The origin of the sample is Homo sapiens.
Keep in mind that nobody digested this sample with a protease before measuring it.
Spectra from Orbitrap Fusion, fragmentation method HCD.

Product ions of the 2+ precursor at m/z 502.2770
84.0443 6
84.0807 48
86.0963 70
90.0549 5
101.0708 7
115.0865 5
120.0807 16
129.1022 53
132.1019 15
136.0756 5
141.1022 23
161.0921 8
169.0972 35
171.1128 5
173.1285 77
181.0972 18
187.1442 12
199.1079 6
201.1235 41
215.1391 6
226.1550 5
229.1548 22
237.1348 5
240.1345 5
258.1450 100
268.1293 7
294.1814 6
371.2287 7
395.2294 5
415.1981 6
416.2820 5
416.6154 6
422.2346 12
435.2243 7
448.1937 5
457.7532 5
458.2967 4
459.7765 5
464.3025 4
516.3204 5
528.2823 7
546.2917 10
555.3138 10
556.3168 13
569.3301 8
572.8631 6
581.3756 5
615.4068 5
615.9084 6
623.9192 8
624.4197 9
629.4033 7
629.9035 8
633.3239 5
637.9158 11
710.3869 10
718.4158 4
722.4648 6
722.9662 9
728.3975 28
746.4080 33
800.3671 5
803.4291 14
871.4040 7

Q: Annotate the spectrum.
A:
258.1450: y3
173.1285: a2
86.0963: L/I immonium
201.1235: b2
169.0972: int PA
746.4080: b7
728.3975: b7-H2O
141.1022: int PA-CO
181.0972: int PT-H2O
120.0807: F immonium
803.4291: y8
187.1442: int TL-CO
161.0921: y2
569.3301: y6
435.2243: b4
371.2287: y4
199.1079: int PT
215.1391: int TL
240.1345: y3-H2O
171.1128: int PT-CO
633.3239: b6
90.0549: y1
718.4158: a7

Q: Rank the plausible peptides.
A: TVFSPTLPAA [confident]

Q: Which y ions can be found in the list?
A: y1, y2, y3, y4, y6 and y8.

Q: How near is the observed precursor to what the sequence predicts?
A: Using the theoretical m/z of 502.2766, one obtains an error of +0.8 ppm.